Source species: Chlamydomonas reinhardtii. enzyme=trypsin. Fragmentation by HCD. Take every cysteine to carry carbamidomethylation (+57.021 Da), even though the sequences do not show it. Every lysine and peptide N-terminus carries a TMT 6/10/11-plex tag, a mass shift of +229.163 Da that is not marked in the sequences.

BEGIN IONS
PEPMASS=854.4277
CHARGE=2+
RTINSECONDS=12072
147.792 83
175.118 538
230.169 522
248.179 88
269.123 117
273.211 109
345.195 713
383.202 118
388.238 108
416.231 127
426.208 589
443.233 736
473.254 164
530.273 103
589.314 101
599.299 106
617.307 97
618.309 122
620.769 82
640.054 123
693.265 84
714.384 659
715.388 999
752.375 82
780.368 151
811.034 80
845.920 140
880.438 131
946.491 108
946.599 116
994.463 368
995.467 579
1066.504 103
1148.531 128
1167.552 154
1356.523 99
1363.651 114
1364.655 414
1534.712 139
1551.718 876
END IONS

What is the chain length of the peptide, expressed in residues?
A total of 15 residues.

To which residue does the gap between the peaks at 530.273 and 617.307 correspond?
For a gap of 87.034, the match is serine (S), with residue mass 87.032.

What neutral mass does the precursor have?
Evaluating 2 × (m/z − 1.00728) gives 1706.841 Da.

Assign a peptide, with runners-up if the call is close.
DAGGSYVDATVPGNR - 99%

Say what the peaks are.
175.118: y1
230.169: whole tag
269.123: int PGN
345.195: b1
388.238: a2
416.231: b2
426.208: y4-NH3
443.233: y4
473.254: b3
530.273: b4
589.314: a5
599.299: b5-H2O
617.307: b5
714.384: y7
752.375: a6
780.368: b6
994.463: b8
1148.531: b10-H2O
1363.651: y14

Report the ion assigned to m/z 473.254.
The signal at m/z 473.254 is annotated b3: the first 3 residues (DAG), charge 1+.